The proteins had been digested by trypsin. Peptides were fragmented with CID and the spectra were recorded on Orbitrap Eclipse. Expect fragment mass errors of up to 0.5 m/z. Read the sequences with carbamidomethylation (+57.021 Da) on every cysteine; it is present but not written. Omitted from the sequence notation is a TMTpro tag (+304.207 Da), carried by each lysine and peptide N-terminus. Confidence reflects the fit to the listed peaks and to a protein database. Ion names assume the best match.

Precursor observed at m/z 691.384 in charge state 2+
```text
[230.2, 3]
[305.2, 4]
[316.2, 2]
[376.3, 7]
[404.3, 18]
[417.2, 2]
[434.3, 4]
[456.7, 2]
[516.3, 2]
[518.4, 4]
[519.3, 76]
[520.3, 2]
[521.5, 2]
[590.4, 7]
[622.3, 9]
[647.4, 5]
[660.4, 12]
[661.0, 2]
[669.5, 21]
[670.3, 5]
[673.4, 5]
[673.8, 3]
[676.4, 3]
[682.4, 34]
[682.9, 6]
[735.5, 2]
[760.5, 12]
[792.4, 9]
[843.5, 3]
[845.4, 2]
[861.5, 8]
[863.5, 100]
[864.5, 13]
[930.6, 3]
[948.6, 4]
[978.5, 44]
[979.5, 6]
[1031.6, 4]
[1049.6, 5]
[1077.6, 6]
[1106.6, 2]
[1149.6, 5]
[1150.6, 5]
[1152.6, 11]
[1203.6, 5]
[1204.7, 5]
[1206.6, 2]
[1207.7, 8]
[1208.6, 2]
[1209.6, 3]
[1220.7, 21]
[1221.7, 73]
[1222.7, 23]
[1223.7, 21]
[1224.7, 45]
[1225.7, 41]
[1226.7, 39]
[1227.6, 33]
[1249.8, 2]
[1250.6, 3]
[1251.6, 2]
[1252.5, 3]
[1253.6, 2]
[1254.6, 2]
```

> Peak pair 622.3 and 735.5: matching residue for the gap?
Here the gap is 113.2, a match for leucine or isoleucine (L/I) with its residue mass of 113.1.

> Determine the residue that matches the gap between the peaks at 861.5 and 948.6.
The residue mass of serine (S) is 87.0, which matches the gap of 87.1.

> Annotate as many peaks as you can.
y4 at 434.3; y6 at 622.3; y7 at 735.5; y8 at 792.4; y9 at 863.5; y10 at 978.5; b1 at 404.3; b2 at 519.3; b3 at 590.4; b4 at 647.4; b5 at 760.5; b6 at 861.5; b7 at 948.6; b8 at 1049.6; b9 at 1106.6; b10 at 1207.7; y3-NH3 at 316.2; y4-NH3 at 417.2; y9-H2O at 845.4; b6-H2O at 843.5; b7-H2O at 930.6; b8-H2O at 1031.6; a1 at 376.3; precursor-H2O++ at 682.4; b2 13C at 520.3; y9 13C at 864.5; y10 13C at 979.5; b10 13C at 1208.6

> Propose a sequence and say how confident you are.
- VDAGLTSTGTR: secure